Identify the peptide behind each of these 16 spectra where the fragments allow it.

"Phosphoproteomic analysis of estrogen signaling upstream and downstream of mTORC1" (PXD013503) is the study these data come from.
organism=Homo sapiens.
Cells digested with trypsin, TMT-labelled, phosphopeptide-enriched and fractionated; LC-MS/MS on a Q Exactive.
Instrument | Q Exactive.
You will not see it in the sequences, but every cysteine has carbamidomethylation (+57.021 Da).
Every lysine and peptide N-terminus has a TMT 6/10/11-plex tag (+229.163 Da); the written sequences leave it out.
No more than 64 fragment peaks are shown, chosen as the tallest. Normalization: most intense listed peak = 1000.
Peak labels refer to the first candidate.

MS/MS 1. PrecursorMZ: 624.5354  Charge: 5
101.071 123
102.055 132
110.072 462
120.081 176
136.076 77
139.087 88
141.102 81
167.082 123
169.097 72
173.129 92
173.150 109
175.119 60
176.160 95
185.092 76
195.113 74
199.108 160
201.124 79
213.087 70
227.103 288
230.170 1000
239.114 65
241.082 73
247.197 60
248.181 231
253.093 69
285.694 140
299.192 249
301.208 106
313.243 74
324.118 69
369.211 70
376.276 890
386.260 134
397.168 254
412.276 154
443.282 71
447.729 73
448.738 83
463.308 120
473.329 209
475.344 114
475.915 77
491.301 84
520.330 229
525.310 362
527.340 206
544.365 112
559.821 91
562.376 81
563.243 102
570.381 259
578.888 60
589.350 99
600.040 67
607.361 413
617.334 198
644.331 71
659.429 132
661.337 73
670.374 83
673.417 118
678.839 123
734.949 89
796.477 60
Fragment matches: nothing assigned
Ranking: no peptide assigned

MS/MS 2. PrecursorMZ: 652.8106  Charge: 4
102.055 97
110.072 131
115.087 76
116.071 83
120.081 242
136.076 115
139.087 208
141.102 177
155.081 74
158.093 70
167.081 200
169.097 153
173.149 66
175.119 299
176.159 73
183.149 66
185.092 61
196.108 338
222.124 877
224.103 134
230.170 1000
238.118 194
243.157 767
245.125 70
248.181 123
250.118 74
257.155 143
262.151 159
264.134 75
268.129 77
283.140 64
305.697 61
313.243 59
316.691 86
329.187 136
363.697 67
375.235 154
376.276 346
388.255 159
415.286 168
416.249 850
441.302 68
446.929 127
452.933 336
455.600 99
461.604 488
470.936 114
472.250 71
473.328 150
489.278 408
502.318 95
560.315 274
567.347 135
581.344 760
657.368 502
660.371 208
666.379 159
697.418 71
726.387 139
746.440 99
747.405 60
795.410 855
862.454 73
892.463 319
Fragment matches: nothing assigned
Ranking: not identified

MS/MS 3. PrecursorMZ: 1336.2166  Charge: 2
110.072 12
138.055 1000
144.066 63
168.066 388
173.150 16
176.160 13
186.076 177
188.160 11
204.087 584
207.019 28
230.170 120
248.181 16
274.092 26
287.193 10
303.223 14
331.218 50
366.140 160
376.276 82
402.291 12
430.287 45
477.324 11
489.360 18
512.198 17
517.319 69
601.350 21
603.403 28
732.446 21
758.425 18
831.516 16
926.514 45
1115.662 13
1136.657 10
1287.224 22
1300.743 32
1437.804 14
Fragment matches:
376.276  y1 +K
489.360  y2 +L
603.403  y3 +N
732.446  y4 +E
831.516  y5 +V
1115.662  y8 +GQV
1300.743  y10 +GQ
1437.804  y11 +H
331.218  b1 +T
430.287  b2 +V
517.319  b3 +S
758.425  b6 +PGS
926.514  b8-H3PO4
1136.657  b10-H3PO4
303.223  a1
402.291  a2
1287.224  precursor-H3PO4²⁺
110.072  imm H
230.170  tag ion
Ranking:
#1 TVSPGSVS[+79.9663]PIHGQGQVVENLK (confidence 95%)
#2 TVSPGS[+79.9663]VSPIHGQGQVVENLK (confidence 5%)
Positional isomers that this scan does not fully resolve.
Mods: phosphorylation on S8
Precursor mass error: +1.4 ppm
Cleavages seen: 12 of 20
Protein: Intersectin-2 (ITSN2, Q9NZM3)
Location: 882-902

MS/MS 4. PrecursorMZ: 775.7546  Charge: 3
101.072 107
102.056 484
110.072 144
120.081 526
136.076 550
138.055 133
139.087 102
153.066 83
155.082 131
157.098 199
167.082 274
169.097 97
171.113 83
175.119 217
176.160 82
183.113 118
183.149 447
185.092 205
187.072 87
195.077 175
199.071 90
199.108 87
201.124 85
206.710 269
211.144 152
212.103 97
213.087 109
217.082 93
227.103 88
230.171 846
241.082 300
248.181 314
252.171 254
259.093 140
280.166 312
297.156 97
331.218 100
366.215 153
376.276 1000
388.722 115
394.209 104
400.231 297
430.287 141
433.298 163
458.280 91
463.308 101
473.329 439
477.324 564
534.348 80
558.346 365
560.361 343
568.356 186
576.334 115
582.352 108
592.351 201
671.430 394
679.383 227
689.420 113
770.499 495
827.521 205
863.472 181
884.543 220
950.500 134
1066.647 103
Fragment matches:
376.276  y1 +K
477.324  y2 +T
592.351  y3 +D
679.383  y4 +S
388.722  y5²⁺ +P
863.472  y6 +S
950.500  y7 +S
331.218  b1 +T
430.287  b2 +V
558.346  b3 +Q
671.430  b4 +L
770.499  b5 +V
827.521  b6 +G
884.543  b7 +G
1066.647  b9-H3PO4
101.072  imm Q
230.171  tag ion
Ranking:
#1 TVQLVGGLS[+79.9663]PLSSPSDTK via the M+1 peak (confidence 99%)
Mods: phosphorylation on S9
Cleavages seen: 14 of 17
Protein: Apoptotic chromatin condensation inducer in the nucleus (ACIN1, Q9UKV3)
Location: 470-487

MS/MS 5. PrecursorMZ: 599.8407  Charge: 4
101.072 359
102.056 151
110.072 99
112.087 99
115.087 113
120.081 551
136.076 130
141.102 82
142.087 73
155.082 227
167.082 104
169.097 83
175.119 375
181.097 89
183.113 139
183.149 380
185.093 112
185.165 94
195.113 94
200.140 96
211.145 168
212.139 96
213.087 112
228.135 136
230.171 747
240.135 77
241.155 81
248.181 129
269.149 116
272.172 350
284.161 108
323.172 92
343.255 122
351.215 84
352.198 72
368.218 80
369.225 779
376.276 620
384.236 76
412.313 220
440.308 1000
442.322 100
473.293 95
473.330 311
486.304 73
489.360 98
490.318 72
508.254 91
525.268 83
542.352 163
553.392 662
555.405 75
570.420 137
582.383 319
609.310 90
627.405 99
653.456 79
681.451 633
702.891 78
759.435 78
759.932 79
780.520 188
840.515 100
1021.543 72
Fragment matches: nothing assigned
Ranking: no peptide assigned

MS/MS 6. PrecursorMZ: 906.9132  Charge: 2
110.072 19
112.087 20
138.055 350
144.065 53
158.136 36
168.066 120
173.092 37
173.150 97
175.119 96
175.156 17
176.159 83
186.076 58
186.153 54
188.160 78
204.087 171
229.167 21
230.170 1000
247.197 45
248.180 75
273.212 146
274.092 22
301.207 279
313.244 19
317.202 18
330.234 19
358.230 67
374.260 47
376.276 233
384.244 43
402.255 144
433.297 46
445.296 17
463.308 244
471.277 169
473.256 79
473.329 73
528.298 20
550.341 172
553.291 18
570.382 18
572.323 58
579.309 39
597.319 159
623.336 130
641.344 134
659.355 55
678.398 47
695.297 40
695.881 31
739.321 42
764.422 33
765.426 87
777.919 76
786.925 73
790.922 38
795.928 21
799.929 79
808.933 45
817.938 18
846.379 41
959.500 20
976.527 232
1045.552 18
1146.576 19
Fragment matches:
376.276  y1 +K
463.308  y2 +S
550.341  y3 +S
678.398  y4 +Q
765.426  y5 +S
976.527  y7 +PN
301.207  b1 +A
402.255  b2 +T
445.296  y2-H2O
959.500  y7-NH3
1045.552  y8-H3PO4
384.244  b2-H2O
471.277  b3-H3PO4
572.323  b4-H3PO4
739.321  b5-H3PO4
273.212  a1
374.260  a2
230.170  tag ion
Ranking:
#1 ATS[+79.9663]TS[+79.9663]PNSQSSK (confidence 85%)
#2 ATST[+79.9663]S[+79.9663]PNSQSSK (confidence 10%)
Positional isomers that this scan does not fully resolve.
Mods: phosphorylation on S3 and phosphorylation on S5
Precursor mass error: +0.5 ppm
Cleavages seen: 8 of 11
Protein: Protein PRRC2C (PRRC2C, Q9Y520)
Location: 2690-2701

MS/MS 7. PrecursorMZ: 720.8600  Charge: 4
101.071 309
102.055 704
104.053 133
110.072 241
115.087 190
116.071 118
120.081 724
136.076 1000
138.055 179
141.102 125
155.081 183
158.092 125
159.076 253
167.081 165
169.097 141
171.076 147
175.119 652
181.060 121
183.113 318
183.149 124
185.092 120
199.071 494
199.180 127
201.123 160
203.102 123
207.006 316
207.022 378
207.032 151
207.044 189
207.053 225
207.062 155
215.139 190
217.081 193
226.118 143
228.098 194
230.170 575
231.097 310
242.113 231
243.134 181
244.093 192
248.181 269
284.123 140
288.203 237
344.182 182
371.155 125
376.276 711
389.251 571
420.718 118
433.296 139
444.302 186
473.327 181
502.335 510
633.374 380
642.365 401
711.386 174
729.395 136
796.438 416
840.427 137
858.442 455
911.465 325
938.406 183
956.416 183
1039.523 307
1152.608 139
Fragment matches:
175.119  y1 +R
288.203  y2 +L
389.251  y3 +T
502.335  y4 +L
633.374  y5 +M
796.438  y6 +Y
911.465  y7 +D
1039.523  y8 +Q
1152.608  y9 +L
444.302  b2 +TI
956.416  b6
158.092  y1-NH3
642.365  b4-H3PO4
729.395  b5-H3PO4
858.442  b6-H3PO4
938.406  b6-H2O
344.182  TEL internal
101.071  imm Q
102.055  imm E
104.053  imm M
136.076  imm Y
230.170  tag ion
Ranking:
#1 TIS[+79.9663]ESELSASATELLQDYMLTLR (confidence 90%)
Mods: phosphorylation on S3
Precursor mass error: +1.1 ppm
Cleavages seen: 11 of 22
Protein: Cerebral cavernous malformations 2 protein (CCM2, Q9BSQ5)
Location: 285-307

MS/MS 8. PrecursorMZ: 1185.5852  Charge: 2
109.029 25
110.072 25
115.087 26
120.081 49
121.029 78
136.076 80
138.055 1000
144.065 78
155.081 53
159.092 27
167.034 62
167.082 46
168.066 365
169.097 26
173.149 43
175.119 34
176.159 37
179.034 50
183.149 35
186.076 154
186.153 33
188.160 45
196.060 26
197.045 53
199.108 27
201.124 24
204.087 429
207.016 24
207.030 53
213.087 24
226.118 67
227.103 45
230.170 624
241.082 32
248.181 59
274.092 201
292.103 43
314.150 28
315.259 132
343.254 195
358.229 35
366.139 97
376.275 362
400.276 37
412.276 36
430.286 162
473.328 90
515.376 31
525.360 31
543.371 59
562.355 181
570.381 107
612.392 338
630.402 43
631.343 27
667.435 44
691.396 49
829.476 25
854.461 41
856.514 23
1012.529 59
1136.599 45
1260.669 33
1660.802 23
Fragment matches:
376.275  y1 +K
562.355  y2 +W
691.396  y3 +E
854.461  y4 +Y
1012.529  y6 +SA
1660.802  y12
343.254  b1 +I
430.286  b2 +S
543.371  b3 +L
412.276  b2-H2O
525.360  b3-H2O
612.392  b4-H3PO4
856.514  b6-H3PO4
1260.669  b10-H3PO4
315.259  a1
515.376  a3
1136.599  precursor-H3PO4²⁺
120.081  imm F
136.076  imm Y
159.092  imm W
230.170  tag ion
Ranking:
#1 ISLS[+79.9663]PFSTTDSAYEWK (confidence 90%)
Mods: phosphorylation on S4
Precursor mass error: -1.7 ppm
Cleavages seen: 9 of 15
Protein: Endoribonuclease Dicer (DICER1, Q9UPY3)
Location: 1467-1482

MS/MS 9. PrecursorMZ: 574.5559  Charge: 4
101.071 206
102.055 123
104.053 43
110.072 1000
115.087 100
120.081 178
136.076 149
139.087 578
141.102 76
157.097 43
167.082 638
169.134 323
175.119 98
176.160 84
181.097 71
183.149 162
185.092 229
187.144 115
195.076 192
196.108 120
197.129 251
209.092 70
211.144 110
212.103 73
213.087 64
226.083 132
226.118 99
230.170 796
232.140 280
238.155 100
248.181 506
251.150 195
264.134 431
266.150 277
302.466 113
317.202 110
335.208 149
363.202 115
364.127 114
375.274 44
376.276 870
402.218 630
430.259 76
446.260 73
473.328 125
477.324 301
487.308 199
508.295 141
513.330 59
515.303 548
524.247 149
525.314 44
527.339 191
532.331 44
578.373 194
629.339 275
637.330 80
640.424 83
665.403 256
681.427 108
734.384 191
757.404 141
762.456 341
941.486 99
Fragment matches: nothing assigned
Ranking: no confident match

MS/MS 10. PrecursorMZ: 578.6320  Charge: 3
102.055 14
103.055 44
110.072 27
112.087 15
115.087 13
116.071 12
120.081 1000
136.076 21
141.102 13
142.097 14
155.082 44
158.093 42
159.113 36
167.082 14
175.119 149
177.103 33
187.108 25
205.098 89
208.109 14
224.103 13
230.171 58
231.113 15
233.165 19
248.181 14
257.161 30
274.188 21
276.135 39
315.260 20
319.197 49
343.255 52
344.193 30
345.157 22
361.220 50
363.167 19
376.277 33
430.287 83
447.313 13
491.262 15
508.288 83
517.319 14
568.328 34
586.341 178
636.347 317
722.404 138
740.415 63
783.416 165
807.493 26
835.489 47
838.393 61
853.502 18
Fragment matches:
175.119  y1 +R
274.188  y2 +V
361.220  y3 +S
508.288  y4 +F
636.347  y6 +GA
783.416  y7 +F
343.255  b1 +L
430.287  b2 +S
517.319  b3 +S
838.393  b6 +S[+79.9663]PG
158.093  y1-NH3
257.161  y2-NH3
344.193  y3-NH3
491.262  y4-NH3
586.341  b4-H3PO4
740.415  b6-H3PO4
853.502  b7-H3PO4
315.260  a1
155.082  PG internal
159.113  SV-CO internal
177.103  FG-CO internal
187.108  SV internal
205.098  FG internal
276.135  FGA internal
363.167  GAFS internal
112.087  imm R-NH3
120.081  imm F
230.171  tag ion
Ranking:
#1 LSSS[+79.9663]PGLFGAFSVR (confidence 95%)
Mods: phosphorylation on S4
Precursor mass error: -0.6 ppm
Cleavages seen: 10 of 13
Protein: Regulation of nuclear pre-mRNA domain-containing protein 2 (RPRD2, Q5VT52)
Location: 906-919

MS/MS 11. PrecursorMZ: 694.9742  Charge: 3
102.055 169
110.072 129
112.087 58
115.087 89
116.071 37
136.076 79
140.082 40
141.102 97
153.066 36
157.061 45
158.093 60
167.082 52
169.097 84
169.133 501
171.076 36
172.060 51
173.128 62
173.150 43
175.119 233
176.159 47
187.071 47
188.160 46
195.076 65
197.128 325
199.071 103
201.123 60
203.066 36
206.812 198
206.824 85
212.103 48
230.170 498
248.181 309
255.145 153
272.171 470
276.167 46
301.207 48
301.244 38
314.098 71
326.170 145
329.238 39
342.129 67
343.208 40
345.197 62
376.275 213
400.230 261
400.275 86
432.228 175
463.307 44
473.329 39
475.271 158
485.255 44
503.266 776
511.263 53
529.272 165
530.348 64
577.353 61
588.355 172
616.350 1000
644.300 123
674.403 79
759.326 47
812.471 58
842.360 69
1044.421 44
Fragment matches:
175.119  y1 +R
272.171  y2 +P
343.208  y3 +A
400.230  y4 +G
529.272  y5 +E
644.300  y6 +D
759.326  y7 +D
345.197  b1 +D
432.228  b2 +S
503.266  b3 +A
616.350  b4 +I
812.471  b6 +PV
158.093  y1-NH3
255.145  y2-NH3
511.263  y5-H2O
842.360  y8-H2O
1044.421  y10-H3PO4
485.255  b3-H2O
475.271  a3
588.355  a4
141.102  AP-CO internal
169.097  AP internal
169.133  PV-CO internal
187.071  EG internal
197.128  PV internal
326.170  PVE internal
102.055  imm E
112.087  imm R-NH3
230.170  tag ion
Ranking:
#1 DSAIPVES[+79.9663]DTDDEGAPR (confidence 70%)
#2 DSAIPVESDT[+79.9663]DDEGAPR (confidence 30%)
Positional isomers that this scan does not fully resolve.
Protein: 60S ribosomal export protein NMD3 (NMD3, Q96D46)
Location: 461-477

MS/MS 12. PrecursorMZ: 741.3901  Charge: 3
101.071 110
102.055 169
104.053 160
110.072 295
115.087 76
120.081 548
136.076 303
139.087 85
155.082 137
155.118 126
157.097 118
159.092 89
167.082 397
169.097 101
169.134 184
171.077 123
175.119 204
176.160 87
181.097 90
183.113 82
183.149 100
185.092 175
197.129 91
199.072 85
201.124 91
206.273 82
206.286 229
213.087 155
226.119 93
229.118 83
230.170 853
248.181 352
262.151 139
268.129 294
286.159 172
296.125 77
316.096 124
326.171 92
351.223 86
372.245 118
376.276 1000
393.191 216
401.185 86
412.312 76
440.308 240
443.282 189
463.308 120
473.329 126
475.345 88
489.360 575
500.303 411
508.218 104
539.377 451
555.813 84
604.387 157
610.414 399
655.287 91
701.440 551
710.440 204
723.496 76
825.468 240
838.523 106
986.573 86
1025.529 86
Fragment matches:
376.276  y1 +K
489.360  y2 +I
604.387  y3 +D
701.440  y4 +P
351.223  y4²⁺
986.573  y7 +PST
372.245  b2 +AA
443.282  b3 +A
500.303  b4 +G
710.440  b6 +PL
825.468  b7 +D
1025.529  b9-H3PO4
226.119  AGP internal
326.171  PLD internal
104.053  imm M
230.170  tag ion
Ranking:
#1 AAAGPLDMS[+79.9663]LPSTPDIK (confidence 85%)
#2 AAAGPLDMSLPST[+79.9663]PDIK (confidence 5%)
Positional isomers that this scan does not fully resolve.
Mods: phosphorylation on S9
Precursor mass error: +0.6 ppm
Cleavages seen: 10 of 16
Protein: Cyclic AMP-dependent transcription factor ATF-7 (ATF7, P17544)
Location: 89-105

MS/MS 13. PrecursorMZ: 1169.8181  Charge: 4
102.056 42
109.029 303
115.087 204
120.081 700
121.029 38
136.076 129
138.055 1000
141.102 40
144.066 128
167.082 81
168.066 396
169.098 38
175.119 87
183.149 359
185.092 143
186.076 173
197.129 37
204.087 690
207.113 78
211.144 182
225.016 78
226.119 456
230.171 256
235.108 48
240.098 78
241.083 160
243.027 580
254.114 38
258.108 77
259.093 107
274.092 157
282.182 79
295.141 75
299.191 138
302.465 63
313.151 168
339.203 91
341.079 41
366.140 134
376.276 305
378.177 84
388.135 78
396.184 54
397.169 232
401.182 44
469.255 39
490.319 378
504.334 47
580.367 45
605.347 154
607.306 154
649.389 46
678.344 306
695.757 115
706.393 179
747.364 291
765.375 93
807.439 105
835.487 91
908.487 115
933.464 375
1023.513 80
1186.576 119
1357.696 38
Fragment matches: nothing assigned
Ranking: no peptide assigned

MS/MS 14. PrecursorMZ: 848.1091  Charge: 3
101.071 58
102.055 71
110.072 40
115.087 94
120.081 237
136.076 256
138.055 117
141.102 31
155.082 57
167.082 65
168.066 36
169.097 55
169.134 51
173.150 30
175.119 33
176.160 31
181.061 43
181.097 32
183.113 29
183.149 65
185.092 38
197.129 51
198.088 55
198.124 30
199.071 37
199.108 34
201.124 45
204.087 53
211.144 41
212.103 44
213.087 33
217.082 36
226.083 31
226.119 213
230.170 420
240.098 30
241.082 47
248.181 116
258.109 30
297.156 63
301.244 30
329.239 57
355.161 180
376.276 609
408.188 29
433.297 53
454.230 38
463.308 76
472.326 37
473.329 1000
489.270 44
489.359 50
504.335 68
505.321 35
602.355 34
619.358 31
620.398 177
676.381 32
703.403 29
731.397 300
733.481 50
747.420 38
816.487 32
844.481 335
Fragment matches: nothing assigned
Ranking: unknown

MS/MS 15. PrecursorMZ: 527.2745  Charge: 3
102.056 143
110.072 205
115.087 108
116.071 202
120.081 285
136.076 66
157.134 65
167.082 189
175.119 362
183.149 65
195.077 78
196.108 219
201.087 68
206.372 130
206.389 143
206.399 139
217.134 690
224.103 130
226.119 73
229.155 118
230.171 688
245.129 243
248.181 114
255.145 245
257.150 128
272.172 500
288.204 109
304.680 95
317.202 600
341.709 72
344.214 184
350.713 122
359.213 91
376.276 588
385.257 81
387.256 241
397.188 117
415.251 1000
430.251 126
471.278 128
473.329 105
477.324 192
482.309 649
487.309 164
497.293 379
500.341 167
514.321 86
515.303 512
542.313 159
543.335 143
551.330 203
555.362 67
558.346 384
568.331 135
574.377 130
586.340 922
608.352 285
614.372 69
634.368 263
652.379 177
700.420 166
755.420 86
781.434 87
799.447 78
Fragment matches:
175.119  y1 +R
272.172  y2 +P
385.257  y3 +L
482.309  y4 +P
317.202  b1 +S
515.303  b3 +PT
586.340  b4 +A
255.145  y2-NH3
551.330  y5-H3PO4
652.379  y6-H3PO4
799.447  y7-H3PO4
497.293  b3-H2O
568.331  b4-H2O
487.309  a3
558.346  a4
120.081  imm F
230.171  tag ion
Ranking:
#1 SPTAPFTS[+79.9663]PLPR (confidence 98%)
Mods: phosphorylation on S8
Precursor mass error: +0.4 ppm
Cleavages seen: 7 of 11
Protein: Peroxisomal membrane protein 11C (PEX11G, Q96HA9)
Location: 157-168

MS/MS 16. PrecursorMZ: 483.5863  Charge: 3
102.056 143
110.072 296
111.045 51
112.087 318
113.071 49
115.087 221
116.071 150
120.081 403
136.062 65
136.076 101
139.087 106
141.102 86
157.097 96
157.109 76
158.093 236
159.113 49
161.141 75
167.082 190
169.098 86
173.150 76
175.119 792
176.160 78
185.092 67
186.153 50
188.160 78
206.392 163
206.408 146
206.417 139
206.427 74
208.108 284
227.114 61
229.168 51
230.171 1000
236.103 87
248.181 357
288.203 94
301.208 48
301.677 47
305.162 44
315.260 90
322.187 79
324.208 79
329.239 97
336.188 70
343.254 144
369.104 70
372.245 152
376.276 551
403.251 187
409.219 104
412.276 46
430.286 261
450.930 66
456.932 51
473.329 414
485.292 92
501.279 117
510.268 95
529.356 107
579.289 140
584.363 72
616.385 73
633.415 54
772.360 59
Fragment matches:
175.119  y1 +R
322.187  y2 +F
409.219  y3 +S
510.268  y4 +T
343.254  b1 +I
430.286  b2 +S
529.356  b3 +V
616.385  b4 +S
157.109  y1-H2O
158.093  y1-NH3
305.162  y2-NH3
579.289  y5-H3PO4
412.276  b2-H2O
315.260  a1
450.930  precursor-H3PO4³⁺
112.087  imm R-NH3
120.081  imm F
230.171  tag ion
Ranking:
#1 ISVSRS[+79.9663]TSFR (confidence 85%)
#2 ISVSRST[+79.9663]SFR (confidence 5%)
Positional isomers that this scan does not fully resolve.
Mods: phosphorylation on S6
Precursor mass error: -1.1 ppm
Cleavages seen: 8 of 9
Protein: Keratin, type I cytoskeletal 18 (KRT18, P05783)
Location: 46-55